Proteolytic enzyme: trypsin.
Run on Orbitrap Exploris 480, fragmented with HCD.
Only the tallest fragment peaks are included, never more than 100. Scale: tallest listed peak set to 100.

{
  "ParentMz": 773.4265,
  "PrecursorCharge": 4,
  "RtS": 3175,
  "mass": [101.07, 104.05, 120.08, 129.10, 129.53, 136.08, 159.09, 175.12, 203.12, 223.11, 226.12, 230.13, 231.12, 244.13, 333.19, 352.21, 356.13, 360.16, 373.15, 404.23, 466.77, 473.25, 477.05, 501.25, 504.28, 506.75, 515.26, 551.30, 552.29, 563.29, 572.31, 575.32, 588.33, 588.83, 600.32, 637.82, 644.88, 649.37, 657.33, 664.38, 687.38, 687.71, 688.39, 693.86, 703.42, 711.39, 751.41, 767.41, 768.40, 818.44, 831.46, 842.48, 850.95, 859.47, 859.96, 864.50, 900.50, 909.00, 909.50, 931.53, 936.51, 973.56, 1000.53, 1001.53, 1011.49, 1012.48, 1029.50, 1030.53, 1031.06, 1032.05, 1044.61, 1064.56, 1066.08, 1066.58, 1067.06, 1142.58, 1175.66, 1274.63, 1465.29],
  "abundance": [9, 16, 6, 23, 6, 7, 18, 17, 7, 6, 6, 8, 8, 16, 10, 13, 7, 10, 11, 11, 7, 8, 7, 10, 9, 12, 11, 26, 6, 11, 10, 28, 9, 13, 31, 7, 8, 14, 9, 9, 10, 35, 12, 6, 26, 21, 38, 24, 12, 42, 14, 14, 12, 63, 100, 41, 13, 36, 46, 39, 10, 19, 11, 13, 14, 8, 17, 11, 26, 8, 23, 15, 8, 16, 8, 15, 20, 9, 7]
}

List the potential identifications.
MVELLKQPQYKPMNVAEQVISLFAGTR (prob. 0.99)

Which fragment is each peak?
101.07 imm. Q
104.05 imm. M
120.08 imm. F
136.08 imm. Y
175.12 y1
203.12 a2
231.12 b2
333.19 y3
360.16 b3
404.23 y4
473.25 b4
551.30 y5
664.38 y6
687.38 y13-NH3 2+
751.41 y7
818.44 y15 2+
842.48 b7
850.95 b14 2+
864.50 y8
900.50 b15 2+
1000.53 b17 2+
1064.56 b18 2+
Another precursor seems to contribute: WADKVGGDISIMLLDKASLER [z=3] - b3 373.15, b4 501.25, y4 504.28, y5 575.32, b5 600.32, y6 703.42, y8 931.53, b10 1029.50, y9 1044.61, y10 1175.66